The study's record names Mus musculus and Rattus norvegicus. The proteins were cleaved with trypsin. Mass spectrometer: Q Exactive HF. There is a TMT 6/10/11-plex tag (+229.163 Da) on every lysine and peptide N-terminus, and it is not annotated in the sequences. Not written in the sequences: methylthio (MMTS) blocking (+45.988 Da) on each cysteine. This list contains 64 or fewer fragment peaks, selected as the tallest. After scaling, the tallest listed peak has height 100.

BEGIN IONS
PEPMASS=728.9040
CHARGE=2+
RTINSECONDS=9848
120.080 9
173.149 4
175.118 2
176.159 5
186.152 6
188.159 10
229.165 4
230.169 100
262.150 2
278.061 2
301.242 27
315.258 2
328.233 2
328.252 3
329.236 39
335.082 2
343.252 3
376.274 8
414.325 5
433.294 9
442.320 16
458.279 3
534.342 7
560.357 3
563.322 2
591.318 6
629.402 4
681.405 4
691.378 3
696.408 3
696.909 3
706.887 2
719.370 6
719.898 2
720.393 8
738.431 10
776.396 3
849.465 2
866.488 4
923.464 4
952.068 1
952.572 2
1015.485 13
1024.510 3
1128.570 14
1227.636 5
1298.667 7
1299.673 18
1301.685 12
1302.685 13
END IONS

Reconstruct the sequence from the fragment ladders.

With a charge of 2+, the precursor at m/z 728.9040 amounts to 1455.793 Da as a neutral molecule.

The y-ion series, read from the C-terminus, with a start of 19.018 (water plus a proton):
y1 376.274: +357.256 = K(+229.16)
y2 433.294: +57.020 = G
y3 534.342: +101.048 = T
y4 681.405: +147.063 = F
y5 738.431: +57.026 = G
y6 866.488: +128.057 = Q
y7 1015.485: +148.997 = C(+45.99)
y8 1128.570: +113.085 = L/I
Going from the last y ion to the whole peptide (MH+): 328.23 = V with the terminal +229.16

Take a proton (1.007) as the start and read the b series from the N-terminus:
b1 329.236: +328.229 = V with the terminal +229.16
b2 442.320: +113.084 = L/I
b3 591.318: +148.998 = C(+45.99)
b4 719.370: +128.052 = Q
b5 776.396: +57.026 = G
b6 923.464: +147.068 = F
b7 1024.510: +101.046 = T
Whole peptide (MH+, less water) minus the last b ion: 414.28 = a mass that would fit G + K(+229.16)

matched_peptide = VICQGFTGK; calculated_mass = 1455.798 Da. The steps do not tell L from I, so the letters chosen there are not shown by the ladders.

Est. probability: 99%
Peak annotations: 230.17 is tag ion, 329.24 is b1, 301.24 is a1, 442.32 is b2, 1128.57 is y8, 1015.49 is y7, 738.43 is y5, 433.29 is y2, 120.08 is F immonium, 720.39 is precursor-NH3²⁺, 376.27 is y1, 534.34 is y3, 719.37 is b4, 591.32 is b3, 414.33 is a2, 866.49 is y6, 923.46 is b6, 681.41 is y4, 776.40 is b5, 1024.51 is b7, 691.38 is a4, 719.90 is precursor-H2O²⁺, 335.08 is CQG internal, 849.47 is y6-NH3, 278.06 is CQ internal, 563.32 is a3